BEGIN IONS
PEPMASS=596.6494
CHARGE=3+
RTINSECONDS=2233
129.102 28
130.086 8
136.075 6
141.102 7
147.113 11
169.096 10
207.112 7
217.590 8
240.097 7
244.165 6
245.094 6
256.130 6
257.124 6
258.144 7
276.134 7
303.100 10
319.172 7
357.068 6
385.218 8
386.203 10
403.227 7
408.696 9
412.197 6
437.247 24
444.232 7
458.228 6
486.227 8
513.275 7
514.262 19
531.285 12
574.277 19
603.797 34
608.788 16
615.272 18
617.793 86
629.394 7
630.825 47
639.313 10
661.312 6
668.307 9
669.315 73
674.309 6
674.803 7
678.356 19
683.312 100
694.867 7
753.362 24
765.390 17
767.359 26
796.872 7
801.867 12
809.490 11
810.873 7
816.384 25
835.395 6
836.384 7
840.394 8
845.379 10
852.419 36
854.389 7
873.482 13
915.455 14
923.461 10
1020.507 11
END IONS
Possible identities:
* RVKDSDDVPM[+15.9949]VLVGNK (prob. 90%)
Elemental formula: C75H130N22O26S
Theoretical neutral mass: 1786.9247 Da
Precursor error: +0.9 ppm
Order not fixed by the main ion series: R1-D7, P9-M10, V11-N15
Fragment annotation: {"y1": 147.11, "y6": 629.39, "y8": 873.48, "y8(2+)": 437.25, "b7": 816.38, "b7(2+)": 408.70, "b8": 915.46, "b8(2+)": 458.23, "y1-18": 129.10, "y1-17": 130.09, "y8-64": 809.49}

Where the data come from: The sample was sourced from Mus musculus. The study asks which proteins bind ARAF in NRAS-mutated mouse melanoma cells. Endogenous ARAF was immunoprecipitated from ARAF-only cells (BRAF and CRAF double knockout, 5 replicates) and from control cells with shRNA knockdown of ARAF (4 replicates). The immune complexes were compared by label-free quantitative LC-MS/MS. The sample: strain: NRAS-mutated mouse melanoma cells; material: cultured melanoma cells; medium: HAM F-12 with 10% fetal bovine serum; extract: anti-ARAF immunoprecipitation, on-bead tryptic digest. Protease: trypsin. Fragmentation: HCD; instrument: Q Exactive HF-X.